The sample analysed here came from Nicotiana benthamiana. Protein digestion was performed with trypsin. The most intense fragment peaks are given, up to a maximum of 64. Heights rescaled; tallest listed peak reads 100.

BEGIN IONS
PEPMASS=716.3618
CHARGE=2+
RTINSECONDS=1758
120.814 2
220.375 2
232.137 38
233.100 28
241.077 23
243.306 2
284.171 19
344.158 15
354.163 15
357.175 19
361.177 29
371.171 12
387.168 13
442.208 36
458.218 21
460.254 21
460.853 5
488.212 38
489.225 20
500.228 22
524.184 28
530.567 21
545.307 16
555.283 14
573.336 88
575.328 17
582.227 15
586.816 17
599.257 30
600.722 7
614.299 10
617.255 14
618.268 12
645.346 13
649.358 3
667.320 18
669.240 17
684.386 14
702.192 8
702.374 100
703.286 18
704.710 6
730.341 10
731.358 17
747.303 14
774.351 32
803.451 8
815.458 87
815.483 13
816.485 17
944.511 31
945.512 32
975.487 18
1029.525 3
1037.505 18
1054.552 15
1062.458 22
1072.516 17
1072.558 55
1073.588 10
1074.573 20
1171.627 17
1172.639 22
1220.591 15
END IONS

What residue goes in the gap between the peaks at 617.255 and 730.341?
A residue mass of 113.084, that of leucine or isoleucine (L/I), matches the observed gap of 113.086.

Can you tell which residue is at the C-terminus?
R (arginine).

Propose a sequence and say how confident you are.
EMVQEIELVEGR
Chance of being right: 0.99

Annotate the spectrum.
232.137	y2
361.177	y3
460.254	y4
573.336	y5
702.374	y6
815.458	y7
944.511	y8
1072.558	y9
1171.627	y10
488.212	b4
617.255	b5
730.341	b6
344.158	y3-NH3
1054.552	y9-H2O
599.257	b5-H2O
233.100	a2
357.175	int VQE
945.512	y8 13C
1172.639	y10 13C

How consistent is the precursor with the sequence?
Calculated m/z 716.3610 implies an error of +1.1 ppm.